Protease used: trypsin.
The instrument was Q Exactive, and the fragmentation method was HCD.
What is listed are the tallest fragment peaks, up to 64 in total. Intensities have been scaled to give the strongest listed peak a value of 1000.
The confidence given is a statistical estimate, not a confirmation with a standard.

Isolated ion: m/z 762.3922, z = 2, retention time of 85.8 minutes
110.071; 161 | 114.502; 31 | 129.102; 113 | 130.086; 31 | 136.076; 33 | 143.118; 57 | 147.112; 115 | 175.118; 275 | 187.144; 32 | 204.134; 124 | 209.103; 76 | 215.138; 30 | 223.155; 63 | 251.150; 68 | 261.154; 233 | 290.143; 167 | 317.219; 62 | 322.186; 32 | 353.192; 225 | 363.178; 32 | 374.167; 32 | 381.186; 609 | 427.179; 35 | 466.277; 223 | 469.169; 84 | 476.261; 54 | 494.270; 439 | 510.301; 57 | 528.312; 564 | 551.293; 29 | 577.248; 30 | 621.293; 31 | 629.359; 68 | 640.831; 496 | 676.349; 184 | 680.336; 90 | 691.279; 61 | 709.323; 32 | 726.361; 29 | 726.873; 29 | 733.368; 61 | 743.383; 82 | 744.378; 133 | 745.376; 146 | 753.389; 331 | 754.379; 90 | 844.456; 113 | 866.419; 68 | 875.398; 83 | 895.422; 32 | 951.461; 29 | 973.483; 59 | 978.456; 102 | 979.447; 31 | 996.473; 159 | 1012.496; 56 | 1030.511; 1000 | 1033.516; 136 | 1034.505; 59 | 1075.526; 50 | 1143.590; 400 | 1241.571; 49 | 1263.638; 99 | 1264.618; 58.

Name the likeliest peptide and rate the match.
* ATAHIGETNTPGLGGK | 0.99

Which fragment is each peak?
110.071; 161 H immonium | 114.502; 31 ? | 129.102; 113 y1-H2O | 130.086; 31 y1-NH3 | 136.076; 33 ? | 143.118; 57 ? | 147.112; 115 y1 | 175.118; 275 ? | 187.144; 32 ? | 204.134; 124 y2 | 209.103; 76 int AH | 215.138; 30 ? | 223.155; 63 int HI-CO | 251.150; 68 int HI | 261.154; 233 y3 | 290.143; 167 ? | 317.219; 62 ? | 322.186; 32 int AHI | 353.192; 225 a4 | 363.178; 32 b4-H2O | 374.167; 32 ? | 381.186; 609 b4 | 427.179; 35 ? | 466.277; 223 a5 | 469.169; 84 ? | 476.261; 54 b5-H2O | 494.270; 439 b5 | 510.301; 57 ? | 528.312; 564 y6 | 551.293; 29 b6 | 577.248; 30 ? | 621.293; 31 ? | 629.359; 68 y7 | 640.831; 496 y13++ | 676.349; 184 y14++ | 680.336; 90 b7 | 691.279; 61 ? | 709.323; 32 ? | 726.361; 29 ? | 726.873; 29 y15++ | 733.368; 61 ? | 743.383; 82 ? | 744.378; 133 ? | 745.376; 146 ? | 753.389; 331 p-H2O++ | 754.379; 90 ? | 844.456; 113 y9 | 866.419; 68 ? | 875.398; 83 ? | 895.422; 32 b9 | 951.461; 29 ? | 973.483; 59 y10 | 978.456; 102 b10-H2O | 979.447; 31 b10-NH3 | 996.473; 159 b10 | 1012.496; 56 y11-H2O | 1030.511; 1000 y11 | 1033.516; 136 ? | 1034.505; 59 ? | 1075.526; 50 ? | 1143.590; 400 y12 | 1241.571; 49 ? | 1263.638; 99 b13 | 1264.618; 58 ?.

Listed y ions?
y1, y2, y3, y6, y7, y9, y10, y11, y12, y13, y14 and y15.

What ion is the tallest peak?
m/z 1030.511 is assigned as y11, that is, the last 11 residues (GETNTPGLGGK), charge 1+.

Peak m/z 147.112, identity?
The signal at m/z 147.112 is annotated y1: the last residue (K), charge 1+.